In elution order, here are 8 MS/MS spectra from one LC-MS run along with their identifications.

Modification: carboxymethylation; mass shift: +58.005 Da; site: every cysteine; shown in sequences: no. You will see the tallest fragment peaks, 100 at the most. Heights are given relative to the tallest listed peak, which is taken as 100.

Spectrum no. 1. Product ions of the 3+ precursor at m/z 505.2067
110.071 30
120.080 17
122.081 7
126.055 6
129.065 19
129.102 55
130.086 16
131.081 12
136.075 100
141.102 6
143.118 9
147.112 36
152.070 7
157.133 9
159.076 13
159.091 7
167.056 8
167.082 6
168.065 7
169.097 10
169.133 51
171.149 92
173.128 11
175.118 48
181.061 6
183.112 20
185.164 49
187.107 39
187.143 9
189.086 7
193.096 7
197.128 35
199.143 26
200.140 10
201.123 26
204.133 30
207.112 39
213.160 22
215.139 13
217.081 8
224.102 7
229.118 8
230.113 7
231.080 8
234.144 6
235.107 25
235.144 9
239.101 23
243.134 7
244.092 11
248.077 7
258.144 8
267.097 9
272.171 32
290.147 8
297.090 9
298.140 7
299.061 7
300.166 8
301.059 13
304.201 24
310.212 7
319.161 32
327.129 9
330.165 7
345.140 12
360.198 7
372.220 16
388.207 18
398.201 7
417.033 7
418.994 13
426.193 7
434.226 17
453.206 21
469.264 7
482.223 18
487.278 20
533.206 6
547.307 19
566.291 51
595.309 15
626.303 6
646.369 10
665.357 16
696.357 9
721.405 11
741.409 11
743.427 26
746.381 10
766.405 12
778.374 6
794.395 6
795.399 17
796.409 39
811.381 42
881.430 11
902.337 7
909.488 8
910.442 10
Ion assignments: 175.118 is y1 +R, 360.198 is y3 +QG, 626.303 is y5 +HE, 902.337 is y7 +CD, 533.206 is y8 2+ +Y, 229.118 is b2 +LD, 201.123 is a2, 258.144 is a3, 110.071 is H immonium, 136.075 is Y immonium
Matches:
#1 LDGYYCDHEQGR (prob. 0.90)
Modified residues: only the fixed ones
Bond coverage: 6 of 11
Further peaks fit a co-eluting peptide: VVDTLYDGK/2 at m/z 505.26, with 147.112 is y1, 199.143 is b2, 204.133 is y2, 319.161 is y3, 482.223 is y4, 595.309 is y5, 696.357 is y6, 811.381 is y7

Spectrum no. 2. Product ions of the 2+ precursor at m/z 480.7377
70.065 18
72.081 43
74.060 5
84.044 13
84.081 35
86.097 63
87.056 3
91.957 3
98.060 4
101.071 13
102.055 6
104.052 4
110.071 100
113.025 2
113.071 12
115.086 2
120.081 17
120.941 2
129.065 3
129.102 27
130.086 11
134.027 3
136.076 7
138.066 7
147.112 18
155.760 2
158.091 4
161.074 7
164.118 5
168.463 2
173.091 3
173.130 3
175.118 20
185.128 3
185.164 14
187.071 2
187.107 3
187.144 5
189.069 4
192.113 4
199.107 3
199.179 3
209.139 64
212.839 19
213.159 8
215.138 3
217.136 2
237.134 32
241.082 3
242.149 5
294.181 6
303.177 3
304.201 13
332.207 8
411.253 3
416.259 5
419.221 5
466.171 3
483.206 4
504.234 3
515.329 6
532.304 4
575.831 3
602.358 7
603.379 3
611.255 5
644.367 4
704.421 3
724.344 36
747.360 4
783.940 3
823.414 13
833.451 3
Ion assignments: 175.118 is y1 +R, 483.206 is y3 +FC, 611.255 is y4 +Q, 724.344 is y5 +L, 823.414 is y6 +V, 237.134 is b2 +HV, 158.091 is y1-NH3, 466.171 is y3-NH3, 332.207 is b3-H2O, 209.139 is a2, 185.164 is internal-VL-CO, 213.159 is internal-VL, 242.149 is internal-LQ, 72.081 is V immonium, 84.044 is Q-NH3 immonium, 86.097 is L/I immonium, 101.071 is Q immonium, 110.071 is H immonium, 120.081 is F immonium
Matches:
#1 HVLQFCR (prob. 0.99)
Modified residues: only the fixed ones
Bond coverage: 5 of 6

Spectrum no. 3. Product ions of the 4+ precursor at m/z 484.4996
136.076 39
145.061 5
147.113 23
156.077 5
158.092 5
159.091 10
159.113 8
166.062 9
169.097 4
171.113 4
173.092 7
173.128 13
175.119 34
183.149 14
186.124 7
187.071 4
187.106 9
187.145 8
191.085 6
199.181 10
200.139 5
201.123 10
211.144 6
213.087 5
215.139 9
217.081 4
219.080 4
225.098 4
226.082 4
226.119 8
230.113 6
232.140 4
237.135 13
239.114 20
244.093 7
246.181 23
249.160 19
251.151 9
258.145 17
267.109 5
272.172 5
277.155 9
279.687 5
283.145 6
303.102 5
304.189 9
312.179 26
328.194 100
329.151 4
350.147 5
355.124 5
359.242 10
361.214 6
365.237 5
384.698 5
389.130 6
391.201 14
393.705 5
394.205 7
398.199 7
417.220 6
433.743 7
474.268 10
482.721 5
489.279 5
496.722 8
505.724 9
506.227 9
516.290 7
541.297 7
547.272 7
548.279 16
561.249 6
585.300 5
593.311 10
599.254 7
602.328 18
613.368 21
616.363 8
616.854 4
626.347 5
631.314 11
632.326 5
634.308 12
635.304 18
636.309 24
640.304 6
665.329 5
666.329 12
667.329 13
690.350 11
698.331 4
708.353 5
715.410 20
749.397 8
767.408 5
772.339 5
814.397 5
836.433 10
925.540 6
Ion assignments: 175.119 is y1 +R, 359.242 is y3 +AL, 474.268 is y4 +D, 602.328 is y5 +Q, 715.410 is y6 +L, 925.540 is y8 +PL, 239.114 is b2 +HT, 505.724 is b9 2+, 667.329 is b12 2+ +PLL, 158.092 is y1-NH3, 585.300 is y5-NH3, 496.722 is b9-H2O 2+, 506.227 is b9 2+ 13C
Matches:
#1 HTPTSHPDHPLLQDALR (prob. 0.90)
Modified residues: none
Bond coverage: 7 of 16
Taxon: Callithrix jacchus

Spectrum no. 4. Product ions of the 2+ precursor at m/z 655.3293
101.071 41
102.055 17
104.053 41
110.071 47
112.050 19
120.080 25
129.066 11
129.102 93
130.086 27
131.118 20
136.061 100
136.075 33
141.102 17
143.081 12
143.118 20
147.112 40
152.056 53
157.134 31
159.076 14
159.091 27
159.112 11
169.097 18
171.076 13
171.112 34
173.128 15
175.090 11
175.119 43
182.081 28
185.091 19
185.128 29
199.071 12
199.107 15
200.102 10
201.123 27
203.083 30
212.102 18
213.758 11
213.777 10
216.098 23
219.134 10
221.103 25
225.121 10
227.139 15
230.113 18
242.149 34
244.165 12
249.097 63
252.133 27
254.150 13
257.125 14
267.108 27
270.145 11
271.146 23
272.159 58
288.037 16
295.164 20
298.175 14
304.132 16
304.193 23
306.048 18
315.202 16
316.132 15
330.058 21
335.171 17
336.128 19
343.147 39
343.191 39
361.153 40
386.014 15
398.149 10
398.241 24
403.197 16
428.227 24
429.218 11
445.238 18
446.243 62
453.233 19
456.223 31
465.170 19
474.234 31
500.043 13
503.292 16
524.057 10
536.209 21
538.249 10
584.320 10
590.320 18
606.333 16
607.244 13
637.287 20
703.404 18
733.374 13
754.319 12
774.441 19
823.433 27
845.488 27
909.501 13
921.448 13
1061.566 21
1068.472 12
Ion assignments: 175.119 is y1 +R, 503.292 is y4 +SQL, 590.320 is y5 +S, 703.404 is y6 +L, 774.441 is y7 +A, 845.488 is y8 +A, 1061.566 is y10 +SE, 249.097 is b2 +[Gln->pyro-Glu]-QH, 336.128 is b3 +S, 465.170 is b4 +E, 536.209 is b5 +A, 607.244 is b6 +A, 304.132 is b6 2+, 221.103 is a2, 101.071 is Q immonium, 102.055 is E immonium, 110.071 is H immonium
Matches:
#1 [Gln->pyro-Glu]-QHSEAALSSQLR (prob. 0.99)
Modified residues: cyclisation to pyroglutamate on the N-terminus
Bond coverage: 8 of 11
Taxon: Callithrix jacchus

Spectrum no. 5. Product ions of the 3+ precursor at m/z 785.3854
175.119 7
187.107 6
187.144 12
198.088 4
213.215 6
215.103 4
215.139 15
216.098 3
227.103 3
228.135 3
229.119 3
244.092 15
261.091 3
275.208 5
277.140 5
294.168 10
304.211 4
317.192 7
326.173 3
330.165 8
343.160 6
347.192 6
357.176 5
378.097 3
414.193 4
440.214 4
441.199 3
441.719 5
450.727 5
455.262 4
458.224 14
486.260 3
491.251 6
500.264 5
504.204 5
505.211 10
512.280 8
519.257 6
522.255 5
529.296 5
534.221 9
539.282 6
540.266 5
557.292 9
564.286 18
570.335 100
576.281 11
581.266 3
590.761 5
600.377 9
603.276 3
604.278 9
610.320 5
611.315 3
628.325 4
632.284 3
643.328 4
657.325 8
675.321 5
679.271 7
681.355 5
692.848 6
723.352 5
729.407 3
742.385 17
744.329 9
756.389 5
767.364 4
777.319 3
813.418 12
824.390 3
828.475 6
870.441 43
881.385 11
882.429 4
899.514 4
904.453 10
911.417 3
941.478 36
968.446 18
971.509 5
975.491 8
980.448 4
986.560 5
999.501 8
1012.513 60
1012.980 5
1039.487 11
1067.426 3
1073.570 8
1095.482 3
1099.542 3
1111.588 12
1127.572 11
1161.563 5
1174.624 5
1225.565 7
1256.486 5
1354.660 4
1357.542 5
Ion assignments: 275.208 is y2 +KK, 600.377 is y5 +PLD, 729.407 is y6 +E, 828.475 is y7 +V, 899.514 is y8 +A, 986.560 is y9 +S, 1073.570 is y10 +S, 1174.624 is y11 +T, 261.091 is b2 +ME, 1067.426 is b8, 534.221 is b8 2+, 590.761 is b9 2+ +L, 187.107 is y3-NH3 2+, 632.284 is b10-H2O 2+
Matches:
#1 MEFHHQQELTSSAVEPLDKK (prob. 0.90)
Modified residues: none
Bond coverage: 10 of 19
Taxon: Callithrix jacchus
Further peaks fit a co-eluting peptide: DVTCDVHYENYR/2 at m/z 786.33, with 175.119 is y1, 215.103 is b2, 581.266 is y4, 744.329 is y5, 881.385 is y6, 980.448 is y7, 1095.482 is y8, 1256.486 is y9, 1357.542 is y10

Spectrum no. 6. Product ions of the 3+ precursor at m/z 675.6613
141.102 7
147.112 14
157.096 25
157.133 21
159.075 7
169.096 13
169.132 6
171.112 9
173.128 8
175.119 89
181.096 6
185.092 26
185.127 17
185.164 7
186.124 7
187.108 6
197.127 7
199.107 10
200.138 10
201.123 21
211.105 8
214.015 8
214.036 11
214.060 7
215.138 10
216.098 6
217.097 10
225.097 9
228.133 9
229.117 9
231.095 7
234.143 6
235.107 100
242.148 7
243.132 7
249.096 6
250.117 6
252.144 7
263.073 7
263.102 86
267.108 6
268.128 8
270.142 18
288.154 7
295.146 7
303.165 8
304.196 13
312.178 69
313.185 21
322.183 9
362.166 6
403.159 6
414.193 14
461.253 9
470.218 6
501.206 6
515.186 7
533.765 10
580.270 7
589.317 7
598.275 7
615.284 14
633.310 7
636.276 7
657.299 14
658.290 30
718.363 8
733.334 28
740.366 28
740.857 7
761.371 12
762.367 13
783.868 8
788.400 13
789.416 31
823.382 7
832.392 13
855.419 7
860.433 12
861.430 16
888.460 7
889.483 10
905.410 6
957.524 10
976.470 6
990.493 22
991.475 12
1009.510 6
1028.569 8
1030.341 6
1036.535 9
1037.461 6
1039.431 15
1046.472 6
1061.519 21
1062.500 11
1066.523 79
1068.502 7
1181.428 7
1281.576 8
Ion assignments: 175.119 is y1 +R, 589.317 is y5, 718.363 is y6 +E, 855.419 is y7 +H, 1066.523 is y10 +PGG, 533.765 is y10 2+, 740.366 is y14 2+, 783.868 is y15 2+ +S, 832.392 is y16 2+ +P, 263.102 is b2 +DF, 362.166 is b3 +V, 823.382 is y16-H2O 2+, 235.107 is a2, 414.193 is internal-PTSQ, 470.218 is internal-PSPTS, 598.275 is internal-PSPTSQ
Matches:
#1 DFVPSPTSQPGGHESLVDR (prob. 0.90)
Modified residues: none
Bond coverage: 9 of 18

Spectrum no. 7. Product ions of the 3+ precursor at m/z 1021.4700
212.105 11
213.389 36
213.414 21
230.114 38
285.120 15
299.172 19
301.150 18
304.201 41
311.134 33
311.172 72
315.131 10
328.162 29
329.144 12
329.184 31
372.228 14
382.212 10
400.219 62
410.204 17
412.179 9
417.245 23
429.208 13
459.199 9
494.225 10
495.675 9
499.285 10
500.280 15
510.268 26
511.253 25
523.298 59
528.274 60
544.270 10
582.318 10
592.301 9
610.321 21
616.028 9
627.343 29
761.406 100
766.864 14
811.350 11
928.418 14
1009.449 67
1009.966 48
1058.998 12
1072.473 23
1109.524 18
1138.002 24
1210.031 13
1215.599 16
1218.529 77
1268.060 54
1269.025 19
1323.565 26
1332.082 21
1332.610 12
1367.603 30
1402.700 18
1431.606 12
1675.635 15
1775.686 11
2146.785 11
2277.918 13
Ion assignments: 523.298 is y5, 761.406 is y7 +TH, 1215.599 is y11, 766.864 is y13 2+ +RC, 1009.449 is y18 2+, 1058.998 is y19 2+ +V, 1109.524 is y20 2+ +T, 1138.002 is y21 2+ +G, 1218.529 is y22 2+ +C, 1268.060 is y23 2+ +V, 1332.082 is y24 2+ +Q, 329.184 is b3 +VTQ, 400.219 is b4 +A, 528.274 is b5 +Q, 627.343 is b6 +V, 1367.603 is b25 2+, 1210.031 is y22-NH3 2+, 1323.565 is y24-NH3 2+, 311.172 is b3-H2O, 382.212 is b4-H2O, 510.268 is b5-H2O, 511.253 is b5-NH3, 610.321 is b6-NH3, 928.418 is b9-H2O, 500.280 is a5, 230.114 is internal-TQ, 299.172 is internal-AQV, 301.150 is internal-TQA, 328.162 is internal-QAQ, 429.208 is internal-TQAQ
Matches:
#1 VTQAQVCGTVPESGDRCPELDTHPPGPR (prob. 0.90)
Modified residues: only the fixed ones
Bond coverage: 13 of 27

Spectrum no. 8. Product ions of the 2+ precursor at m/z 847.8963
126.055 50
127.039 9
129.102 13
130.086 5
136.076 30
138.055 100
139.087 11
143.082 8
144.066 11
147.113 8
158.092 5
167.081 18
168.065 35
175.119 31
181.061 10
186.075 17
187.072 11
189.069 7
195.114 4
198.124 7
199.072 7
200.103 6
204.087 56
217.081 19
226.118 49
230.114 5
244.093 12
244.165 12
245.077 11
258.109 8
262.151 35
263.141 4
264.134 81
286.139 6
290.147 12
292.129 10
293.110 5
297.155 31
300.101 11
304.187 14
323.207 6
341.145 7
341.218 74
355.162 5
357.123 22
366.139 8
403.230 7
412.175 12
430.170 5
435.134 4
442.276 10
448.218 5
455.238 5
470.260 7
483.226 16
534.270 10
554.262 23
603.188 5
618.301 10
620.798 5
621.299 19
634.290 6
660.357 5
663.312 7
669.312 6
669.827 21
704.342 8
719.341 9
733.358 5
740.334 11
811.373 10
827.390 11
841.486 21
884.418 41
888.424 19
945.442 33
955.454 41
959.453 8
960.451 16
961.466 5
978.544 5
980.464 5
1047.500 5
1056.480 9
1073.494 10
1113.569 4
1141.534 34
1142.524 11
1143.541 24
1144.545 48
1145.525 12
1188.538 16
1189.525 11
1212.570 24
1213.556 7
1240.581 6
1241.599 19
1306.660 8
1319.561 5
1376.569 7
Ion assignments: 147.113 is y1 +K, 244.165 is y2 +P, 341.218 is y3 +P, 470.260 is y4 +E, 827.390 is y7 +PME, 884.418 is y8 +G, 955.454 is y9 +A, 1141.534 is y10 +W, 1212.570 is y11 +A, 719.341 is y13 2+ +PQ, 143.082 is b2 +AA, 258.109 is b3 +D, 355.162 is b4 +P, 483.226 is b5 +Q, 554.262 is b6 +A, 740.334 is b7 +W, 811.373 is b8 +A, 129.102 is y1-H2O, 130.086 is y1-NH3, 323.207 is y3-H2O, 230.114 is a3, 226.118 is internal-AGP, 297.155 is internal-PQA, 341.145 is internal-DPQ
Matches:
#1 AADPQAWAGPMEEPPK (prob. 0.99)
Modified residues: none
Bond coverage: 12 of 15
Taxon: Callithrix jacchus
Further peaks fit a co-eluting peptide: EGMGMDQGPQEMIDR/2 at m/z 847.36, with 175.119 is y1, 187.072 is b2, 290.147 is y2, 403.230 is y3, 534.270 is y4, 663.312 is y5, 888.424 is y7, 945.442 is y8, 1188.538 is y10

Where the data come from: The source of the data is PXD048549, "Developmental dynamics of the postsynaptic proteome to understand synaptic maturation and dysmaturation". Species in the dataset: Callithrix jacchus and Mus musculus. Conditions of this sample: health: normal; time: adult; extract: postsynaptic density fraction. Digestion: trypsin. Mass spectrometer Q Exactive HF-X, fragmentation HCD.